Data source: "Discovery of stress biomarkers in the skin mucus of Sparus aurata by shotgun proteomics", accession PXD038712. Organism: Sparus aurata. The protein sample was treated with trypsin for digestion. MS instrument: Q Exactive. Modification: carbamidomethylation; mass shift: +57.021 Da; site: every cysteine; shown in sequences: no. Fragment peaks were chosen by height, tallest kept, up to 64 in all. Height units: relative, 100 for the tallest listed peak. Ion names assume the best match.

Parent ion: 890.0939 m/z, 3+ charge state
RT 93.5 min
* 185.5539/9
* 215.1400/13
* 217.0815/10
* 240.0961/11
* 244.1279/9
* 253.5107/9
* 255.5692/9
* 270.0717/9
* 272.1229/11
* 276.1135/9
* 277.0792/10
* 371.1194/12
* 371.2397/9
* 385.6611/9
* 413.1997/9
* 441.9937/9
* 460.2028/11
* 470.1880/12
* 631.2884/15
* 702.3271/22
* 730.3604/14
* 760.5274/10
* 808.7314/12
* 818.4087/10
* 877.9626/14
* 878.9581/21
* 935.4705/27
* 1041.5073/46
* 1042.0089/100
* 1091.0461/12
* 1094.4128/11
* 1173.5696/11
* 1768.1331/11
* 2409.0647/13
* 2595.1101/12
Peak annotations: b2 (217.08); internal-DGV (272.12); b4-H2O (371.12); b5-H2O (470.19); y14++ (877.96); y15++ (935.47); y17++ (1041.51); y17++ 13C (1042.01); y18++ (1091.05)
Suggested sequence: SEDGVVPDDLTPEEQQELENIRR
Probability correct: 60%
Competing matches: another sequence or form - 40%